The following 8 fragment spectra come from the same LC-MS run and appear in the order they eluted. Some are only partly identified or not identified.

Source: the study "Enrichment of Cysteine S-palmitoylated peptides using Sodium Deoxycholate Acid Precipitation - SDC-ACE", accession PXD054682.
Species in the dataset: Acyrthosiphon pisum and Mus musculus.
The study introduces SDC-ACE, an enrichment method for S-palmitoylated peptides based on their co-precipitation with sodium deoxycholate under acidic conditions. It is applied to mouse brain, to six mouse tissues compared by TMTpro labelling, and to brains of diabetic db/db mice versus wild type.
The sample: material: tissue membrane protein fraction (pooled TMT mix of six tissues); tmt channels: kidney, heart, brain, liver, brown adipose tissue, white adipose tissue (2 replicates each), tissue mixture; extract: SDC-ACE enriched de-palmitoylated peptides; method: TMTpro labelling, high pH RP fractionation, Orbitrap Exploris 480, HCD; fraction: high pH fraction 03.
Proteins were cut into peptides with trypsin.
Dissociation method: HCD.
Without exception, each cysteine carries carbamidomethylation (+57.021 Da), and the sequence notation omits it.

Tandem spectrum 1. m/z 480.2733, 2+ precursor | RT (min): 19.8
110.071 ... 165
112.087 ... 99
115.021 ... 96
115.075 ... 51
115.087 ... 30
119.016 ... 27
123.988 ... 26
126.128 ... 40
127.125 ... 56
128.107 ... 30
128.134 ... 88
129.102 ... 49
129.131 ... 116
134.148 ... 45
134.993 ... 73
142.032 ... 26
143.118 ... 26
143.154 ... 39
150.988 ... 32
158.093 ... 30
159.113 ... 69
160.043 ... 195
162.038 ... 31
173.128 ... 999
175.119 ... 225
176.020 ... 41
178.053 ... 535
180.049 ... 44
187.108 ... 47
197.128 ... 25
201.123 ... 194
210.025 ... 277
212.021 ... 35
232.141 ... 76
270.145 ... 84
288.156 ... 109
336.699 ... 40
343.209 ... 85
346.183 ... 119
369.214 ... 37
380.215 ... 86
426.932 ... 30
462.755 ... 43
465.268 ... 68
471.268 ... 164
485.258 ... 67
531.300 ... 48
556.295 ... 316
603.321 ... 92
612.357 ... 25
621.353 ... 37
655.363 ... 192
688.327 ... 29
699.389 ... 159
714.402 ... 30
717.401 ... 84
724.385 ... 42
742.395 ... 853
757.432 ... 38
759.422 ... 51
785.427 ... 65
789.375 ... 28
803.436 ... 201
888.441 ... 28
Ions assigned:
175.119,y1
232.141,y2
346.183,y4
336.699,y7 2+
759.422,y8
380.215,y8 2+
201.123,b2
288.156,b3
785.427,b9
158.093,y1-NH3
485.258,y5-NH3
556.295,y6-NH3
655.363,y7-NH3
742.395,y8-NH3
270.145,b3-H2O
369.214,b4-H2O
173.128,a2
757.432,a9
471.268,p-H2O 2+
159.113,int(SV-CO)
187.108,int(SV)
112.087,imm(R-NH3)
Suggested sequence: SISVARGGGR
Probability: 0.99
Runners-up: none

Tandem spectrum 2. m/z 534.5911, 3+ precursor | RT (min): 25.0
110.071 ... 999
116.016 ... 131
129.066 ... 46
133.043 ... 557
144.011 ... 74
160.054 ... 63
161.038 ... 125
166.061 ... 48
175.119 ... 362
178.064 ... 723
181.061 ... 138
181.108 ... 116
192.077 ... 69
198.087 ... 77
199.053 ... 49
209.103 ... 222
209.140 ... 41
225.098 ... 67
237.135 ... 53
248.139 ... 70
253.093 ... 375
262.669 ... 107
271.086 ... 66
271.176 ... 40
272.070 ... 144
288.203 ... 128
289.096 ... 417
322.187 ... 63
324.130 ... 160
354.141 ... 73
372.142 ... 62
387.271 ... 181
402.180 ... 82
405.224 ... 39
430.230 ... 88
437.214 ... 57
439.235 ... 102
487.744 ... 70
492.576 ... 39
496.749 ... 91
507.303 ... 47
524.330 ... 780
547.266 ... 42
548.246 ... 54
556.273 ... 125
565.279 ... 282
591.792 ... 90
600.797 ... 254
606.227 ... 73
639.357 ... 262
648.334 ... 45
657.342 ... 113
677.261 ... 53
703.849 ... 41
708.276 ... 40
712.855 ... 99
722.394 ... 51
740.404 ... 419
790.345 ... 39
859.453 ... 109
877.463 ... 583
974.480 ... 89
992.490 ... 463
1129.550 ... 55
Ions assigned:
175.119,y1
288.203,y2
387.271,y3
524.330,y4
262.669,y4 2+
639.357,y5
740.404,y6
877.463,y7
439.235,y7 2+
992.490,y8
496.749,y8 2+
1129.550,y9
565.279,y9 2+
600.797,y10 2+
657.342,y11 2+
289.096,b2
402.180,b3
271.176,y2-NH3
507.303,y4-NH3
722.394,y6-H2O
859.453,y7-H2O
430.230,y7-H2O 2+
974.480,y8-H2O
487.744,y8-H2O 2+
556.273,y9-H2O 2+
591.792,y10-H2O 2+
648.334,y11-H2O 2+
712.855,y12-NH3 2+
271.086,b2-H2O
272.070,b2-NH3
708.276,b6-NH3
133.043,a1
181.108,int(AH-CO)
209.103,int(AH)
209.140,int(HV-CO)
225.098,int(HD-CO)
237.135,int(HV)
253.093,int(HD)
322.187,int(IAH)
324.130,int(AHD)
354.141,int(DHT)
437.214,int(IAHD)
110.071,imm(H)
Suggested sequence: CQIAHDHTDHVIR
Probability: 0.99
Runners-up: none

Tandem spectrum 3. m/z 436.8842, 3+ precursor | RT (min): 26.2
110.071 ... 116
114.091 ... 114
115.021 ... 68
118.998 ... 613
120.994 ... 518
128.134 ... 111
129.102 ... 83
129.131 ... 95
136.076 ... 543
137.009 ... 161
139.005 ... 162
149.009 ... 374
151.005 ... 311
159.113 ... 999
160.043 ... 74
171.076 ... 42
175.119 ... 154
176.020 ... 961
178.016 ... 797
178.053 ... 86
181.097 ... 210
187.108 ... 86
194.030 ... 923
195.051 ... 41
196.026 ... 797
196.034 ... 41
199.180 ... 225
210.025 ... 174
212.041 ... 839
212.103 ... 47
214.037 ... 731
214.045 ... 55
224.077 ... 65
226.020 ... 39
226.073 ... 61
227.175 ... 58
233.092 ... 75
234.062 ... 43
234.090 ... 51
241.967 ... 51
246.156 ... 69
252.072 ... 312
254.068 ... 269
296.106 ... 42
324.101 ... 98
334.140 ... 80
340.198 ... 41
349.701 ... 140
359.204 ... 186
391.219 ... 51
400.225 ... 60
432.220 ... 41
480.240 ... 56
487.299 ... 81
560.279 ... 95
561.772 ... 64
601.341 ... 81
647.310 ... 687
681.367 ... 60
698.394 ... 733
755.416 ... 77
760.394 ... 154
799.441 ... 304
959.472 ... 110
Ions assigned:
175.119,y1
359.204,y3
487.299,y4
601.341,y5
698.394,y6
349.701,y6 2+
799.441,y7
400.225,y7 2+
959.472,y8
480.240,y8 2+
561.772,y9 2+
187.108,b2
681.367,y6-NH3
391.219,y7-H2O 2+
159.113,a2
340.198,int(PNK)
136.076,imm(Y)
Suggested sequence: SVYCTPNKPSR
Probability: 0.99
Runners-up: none

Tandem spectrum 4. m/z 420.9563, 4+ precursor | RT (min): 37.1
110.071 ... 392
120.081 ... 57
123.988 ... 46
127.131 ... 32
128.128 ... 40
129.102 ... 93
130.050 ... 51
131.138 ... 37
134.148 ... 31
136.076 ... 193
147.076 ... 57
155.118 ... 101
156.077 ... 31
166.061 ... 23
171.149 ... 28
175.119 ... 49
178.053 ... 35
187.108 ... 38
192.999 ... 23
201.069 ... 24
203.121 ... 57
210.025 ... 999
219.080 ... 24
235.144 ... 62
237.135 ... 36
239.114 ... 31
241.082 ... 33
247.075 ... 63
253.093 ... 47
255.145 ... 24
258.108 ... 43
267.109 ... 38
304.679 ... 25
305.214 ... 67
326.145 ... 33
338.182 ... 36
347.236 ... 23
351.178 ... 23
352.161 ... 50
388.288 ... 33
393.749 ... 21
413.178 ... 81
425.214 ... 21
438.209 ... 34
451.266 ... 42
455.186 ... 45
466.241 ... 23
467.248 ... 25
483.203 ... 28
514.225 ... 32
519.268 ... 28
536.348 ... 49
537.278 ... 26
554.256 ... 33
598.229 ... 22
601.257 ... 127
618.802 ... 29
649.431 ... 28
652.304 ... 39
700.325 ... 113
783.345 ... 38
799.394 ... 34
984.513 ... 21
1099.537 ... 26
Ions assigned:
147.076,y1
413.178,y3
514.225,y4
601.257,y5
700.325,y6
799.394,y7
984.513,y9
1099.537,y10
618.802,y11 2+
130.050,y1-NH3
258.108,y2-H2O
203.121,a2
326.145,int(STH)
352.161,int(DVH)
425.214,int(VSTH)
438.209,int(HDGK)
455.186,int(STHE)
483.203,int(MDVH)
110.071,imm(H)
Suggested sequence: VMDVHDGKVVSTHEQ
Probability: 0.99
Runners-up: none

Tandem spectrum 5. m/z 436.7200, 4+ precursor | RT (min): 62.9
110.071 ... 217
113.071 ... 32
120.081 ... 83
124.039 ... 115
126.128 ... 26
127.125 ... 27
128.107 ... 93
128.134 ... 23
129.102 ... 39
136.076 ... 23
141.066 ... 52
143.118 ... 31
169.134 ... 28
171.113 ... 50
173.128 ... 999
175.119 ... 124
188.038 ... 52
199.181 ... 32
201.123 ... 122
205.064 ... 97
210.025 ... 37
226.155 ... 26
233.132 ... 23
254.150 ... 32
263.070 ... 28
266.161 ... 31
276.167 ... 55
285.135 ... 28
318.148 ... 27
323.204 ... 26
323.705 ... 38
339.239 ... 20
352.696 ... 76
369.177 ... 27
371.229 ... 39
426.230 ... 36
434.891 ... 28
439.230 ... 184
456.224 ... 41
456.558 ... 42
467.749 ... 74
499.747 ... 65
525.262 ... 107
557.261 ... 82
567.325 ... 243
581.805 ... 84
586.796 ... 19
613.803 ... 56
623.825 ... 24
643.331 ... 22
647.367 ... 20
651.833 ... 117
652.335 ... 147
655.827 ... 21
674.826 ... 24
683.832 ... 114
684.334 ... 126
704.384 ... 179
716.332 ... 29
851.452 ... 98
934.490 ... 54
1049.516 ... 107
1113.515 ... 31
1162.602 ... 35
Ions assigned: no assignments
Suggested sequence: no confident match

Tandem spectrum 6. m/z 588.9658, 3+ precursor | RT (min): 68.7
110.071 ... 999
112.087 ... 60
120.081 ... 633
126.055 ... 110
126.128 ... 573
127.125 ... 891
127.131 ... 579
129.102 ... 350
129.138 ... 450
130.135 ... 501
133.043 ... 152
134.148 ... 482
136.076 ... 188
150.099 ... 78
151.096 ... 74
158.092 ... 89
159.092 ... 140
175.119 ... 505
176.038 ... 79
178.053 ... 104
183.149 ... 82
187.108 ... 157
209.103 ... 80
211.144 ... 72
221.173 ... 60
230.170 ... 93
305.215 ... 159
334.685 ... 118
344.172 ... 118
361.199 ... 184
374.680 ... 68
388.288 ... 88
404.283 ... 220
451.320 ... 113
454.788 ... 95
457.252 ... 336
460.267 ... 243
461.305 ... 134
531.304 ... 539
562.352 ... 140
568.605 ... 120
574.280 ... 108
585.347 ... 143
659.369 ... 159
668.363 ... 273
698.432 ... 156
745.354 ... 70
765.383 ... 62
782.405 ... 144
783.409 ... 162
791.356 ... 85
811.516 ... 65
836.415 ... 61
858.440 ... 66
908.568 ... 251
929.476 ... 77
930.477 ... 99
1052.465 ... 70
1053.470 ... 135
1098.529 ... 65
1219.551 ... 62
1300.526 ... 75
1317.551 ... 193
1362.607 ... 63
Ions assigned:
175.119,y1
361.199,y2
460.267,y3
531.304,y4
668.363,y5
334.685,y5 2+
782.405,y6
929.476,y7
158.092,y1-NH3
344.172,y2-NH3
765.383,y6-NH3
110.071,imm(H)
112.087,imm(R-NH3)
120.081,imm(F)
133.043,imm(C(cam))
159.092,imm(W)
783.409,y6 M+1
930.477,y7 M+1
Suggested sequence: KMKVGECFNHAVWR picked at isotope +3
Probability: 0.99
Runners-up: none

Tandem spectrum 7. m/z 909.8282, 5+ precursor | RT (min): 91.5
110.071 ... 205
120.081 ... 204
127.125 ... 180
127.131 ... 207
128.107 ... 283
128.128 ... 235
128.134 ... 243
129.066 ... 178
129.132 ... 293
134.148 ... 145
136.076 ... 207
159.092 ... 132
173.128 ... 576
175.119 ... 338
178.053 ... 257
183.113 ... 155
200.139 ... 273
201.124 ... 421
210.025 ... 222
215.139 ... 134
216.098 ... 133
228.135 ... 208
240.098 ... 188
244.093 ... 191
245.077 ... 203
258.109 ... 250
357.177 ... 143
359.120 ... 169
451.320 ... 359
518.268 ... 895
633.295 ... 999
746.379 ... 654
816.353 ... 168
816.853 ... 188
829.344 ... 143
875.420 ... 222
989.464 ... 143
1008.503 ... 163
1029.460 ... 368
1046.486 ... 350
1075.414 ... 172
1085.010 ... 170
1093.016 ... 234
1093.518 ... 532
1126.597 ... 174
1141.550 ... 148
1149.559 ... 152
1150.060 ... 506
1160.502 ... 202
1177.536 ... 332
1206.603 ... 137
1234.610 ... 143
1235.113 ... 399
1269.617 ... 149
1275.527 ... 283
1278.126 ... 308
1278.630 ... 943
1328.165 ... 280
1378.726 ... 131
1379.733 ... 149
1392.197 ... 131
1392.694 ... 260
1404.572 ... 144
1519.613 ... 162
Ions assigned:
175.119,y1
518.268,y4
633.295,y5
746.379,y6
875.420,y7
989.464,y8
1046.486,y9
1177.536,y10
1093.016,y19 2+
1149.559,y20 2+
1234.610,y22 2+
1278.126,y23 2+
201.124,b2
1029.460,b9
1160.502,b10
1275.527,b11
1404.572,b12
816.353,b14 2+
1269.617,y23-NH3 2+
183.113,b2-H2O
173.128,a2
200.139,int(NL-CO)
216.098,int(TN)
228.135,int(NL)
240.098,int(EQ-H2O)
244.093,int(EN)
245.077,int(DE)
258.109,int(EQ)
357.177,int(ENL)
359.120,int(DEN)
110.071,imm(H)
816.853,b14 2+ M+1
1093.518,y19 2+ M+1
1150.060,y20 2+ M+1
1235.113,y22 2+ M+1
1278.630,y23 2+ M+1
Suggested sequence: VTNDARENEMDENLEQVSGIIGNLRHMALDMGNEIDTQNR picked at isotope +3
Probability: 0.80
Runners-up: none

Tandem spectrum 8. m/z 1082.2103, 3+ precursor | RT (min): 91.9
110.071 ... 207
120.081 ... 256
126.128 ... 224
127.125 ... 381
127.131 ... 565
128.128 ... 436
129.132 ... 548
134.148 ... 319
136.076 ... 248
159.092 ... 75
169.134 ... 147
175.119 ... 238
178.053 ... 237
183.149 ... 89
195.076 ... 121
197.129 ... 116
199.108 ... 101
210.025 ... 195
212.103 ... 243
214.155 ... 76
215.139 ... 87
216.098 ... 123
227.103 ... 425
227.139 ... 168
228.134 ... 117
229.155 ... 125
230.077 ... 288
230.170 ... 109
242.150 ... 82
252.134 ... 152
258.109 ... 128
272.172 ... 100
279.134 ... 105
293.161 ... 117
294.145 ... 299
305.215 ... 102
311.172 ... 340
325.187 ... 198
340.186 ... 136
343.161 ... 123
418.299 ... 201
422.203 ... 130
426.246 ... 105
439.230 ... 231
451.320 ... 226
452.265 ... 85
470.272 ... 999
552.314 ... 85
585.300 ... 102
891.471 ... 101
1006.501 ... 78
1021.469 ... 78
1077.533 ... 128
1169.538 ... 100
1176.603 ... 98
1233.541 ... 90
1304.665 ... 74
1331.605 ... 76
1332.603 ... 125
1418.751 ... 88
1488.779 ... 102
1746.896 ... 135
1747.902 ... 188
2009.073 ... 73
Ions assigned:
175.119,y1
272.172,y2
470.272,y4
585.300,y5
212.103,b2
311.172,b3
439.230,b4
552.314,b5
452.265,y4-H2O
1021.469,y9-CH4SO
1331.605,y11-CH4SO
195.076,b2-NH3
293.161,b3-H2O
294.145,b3-NH3
422.203,b4-NH3
1006.501,b9-H2O
325.187,int(PVQ)
110.071,imm(H)
120.081,imm(F)
136.076,imm(Y)
1332.603,y11-CH4SO M+1
Suggested sequence: NPVQISQEQLLALETALYFTHM(ox)DDPTPR picked at isotope +1
Probability: 0.90
Runners-up: none